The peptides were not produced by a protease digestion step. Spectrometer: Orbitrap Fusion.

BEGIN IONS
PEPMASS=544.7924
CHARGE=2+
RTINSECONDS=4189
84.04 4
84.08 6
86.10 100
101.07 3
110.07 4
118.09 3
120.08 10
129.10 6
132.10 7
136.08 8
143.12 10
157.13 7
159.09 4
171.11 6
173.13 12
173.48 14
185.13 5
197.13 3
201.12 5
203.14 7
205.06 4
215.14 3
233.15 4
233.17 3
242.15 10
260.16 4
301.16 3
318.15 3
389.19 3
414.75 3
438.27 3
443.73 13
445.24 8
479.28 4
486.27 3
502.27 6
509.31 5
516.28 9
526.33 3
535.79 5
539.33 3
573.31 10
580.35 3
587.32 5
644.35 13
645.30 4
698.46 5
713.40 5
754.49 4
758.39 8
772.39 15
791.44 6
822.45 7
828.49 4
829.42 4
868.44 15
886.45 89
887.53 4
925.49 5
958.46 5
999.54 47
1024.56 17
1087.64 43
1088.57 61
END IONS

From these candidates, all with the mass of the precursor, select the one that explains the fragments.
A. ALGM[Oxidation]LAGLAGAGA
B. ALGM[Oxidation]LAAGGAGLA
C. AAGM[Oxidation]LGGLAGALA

B. Matched b and y ions per candidate: 8 for A, 15 for B and 4 for C.

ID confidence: confident, 99%
Fragment assignments: y2 = 203.14, y3 = 260.16, y6 = 445.24, y7 = 516.28, y8 = 587.32, b2 = 185.13, b3 = 242.15, b4 = 389.19, b5 = 502.27, b6 = 573.31, b7 = 644.35, b9 = 758.39, b10 = 829.42, b11 = 886.45, b12 = 999.54, b5-64 = 438.27, b6-64 = 509.31, b7-64 = 580.35, b11-64 = 822.45, b11-18 = 868.44, a2 = 157.13, p-18^2 = 535.79, int LG-28 = 143.12, int LG = 171.11, int GM[Oxidation] = 205.06, int LGM[Oxidation] = 318.15, Imm-L/I = 86.10